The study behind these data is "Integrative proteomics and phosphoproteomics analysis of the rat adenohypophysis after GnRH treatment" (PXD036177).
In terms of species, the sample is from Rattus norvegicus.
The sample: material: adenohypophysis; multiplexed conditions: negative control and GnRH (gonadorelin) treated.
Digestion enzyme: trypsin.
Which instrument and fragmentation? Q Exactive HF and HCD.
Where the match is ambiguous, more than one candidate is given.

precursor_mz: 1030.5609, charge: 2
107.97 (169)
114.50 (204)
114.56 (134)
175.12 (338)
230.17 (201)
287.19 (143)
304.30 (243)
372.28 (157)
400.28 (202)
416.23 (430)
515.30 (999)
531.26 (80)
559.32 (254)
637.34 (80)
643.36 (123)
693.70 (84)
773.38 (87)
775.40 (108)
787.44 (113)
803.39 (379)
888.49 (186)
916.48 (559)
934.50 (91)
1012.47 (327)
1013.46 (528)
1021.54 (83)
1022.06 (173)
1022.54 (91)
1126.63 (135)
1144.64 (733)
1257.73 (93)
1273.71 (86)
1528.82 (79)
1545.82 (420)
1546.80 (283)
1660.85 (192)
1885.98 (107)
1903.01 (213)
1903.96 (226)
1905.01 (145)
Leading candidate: [+229.1629]-GIDQC[+57.0215]IPLFVEAALER, probability 99%
Elemental formula: C89[13C]4H151N22[15N]O27S
Bond coverage: 10 of 15
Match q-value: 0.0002
Order not fixed by the main ion series: P7-L8, V10-E11, A12-E15
Interpreted peaks: 175.12 is y1, 230.17 is tag ion, 287.19 is b1, 372.28 is a2, 400.28 is b2, 515.30 is b3, 559.32 is y5, 643.36 is b4, 775.40 is a5, 787.44 is y7, 803.39 is b5, 888.49 is a6, 916.48 is b6, 934.50 is y8, 1021.54 is prec-H2O 2+, 1022.06 is prec-NH3 2+, 1126.63 is b8, 1144.64 is y10, 1257.73 is y11, 1273.71 is b9, 1528.82 is y13-NH3, 1545.82 is y13, 1660.85 is y14, 1885.98 is b15